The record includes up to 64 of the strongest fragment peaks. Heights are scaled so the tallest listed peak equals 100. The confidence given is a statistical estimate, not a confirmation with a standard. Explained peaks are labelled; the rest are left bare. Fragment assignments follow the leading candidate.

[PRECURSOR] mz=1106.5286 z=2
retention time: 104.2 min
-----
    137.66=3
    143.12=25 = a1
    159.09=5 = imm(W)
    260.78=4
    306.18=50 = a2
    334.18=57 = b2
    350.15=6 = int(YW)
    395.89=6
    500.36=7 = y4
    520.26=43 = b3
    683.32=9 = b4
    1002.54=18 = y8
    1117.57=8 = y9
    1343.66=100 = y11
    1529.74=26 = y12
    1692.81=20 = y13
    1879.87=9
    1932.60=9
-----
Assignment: (+57.02)-IYWYWPEDNVC(+57.02)ELVIR
P(correct): 40%

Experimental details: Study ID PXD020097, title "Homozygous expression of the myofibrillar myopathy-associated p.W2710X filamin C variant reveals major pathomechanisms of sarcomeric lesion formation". Species of origin: Mus musculus. The sample: material: soleus muscle fiber sarcoplasm, laser-microdissected; extract: tryptic digest. The proteins had been digested by trypsin. Instrument for these spectra: Q Exactive.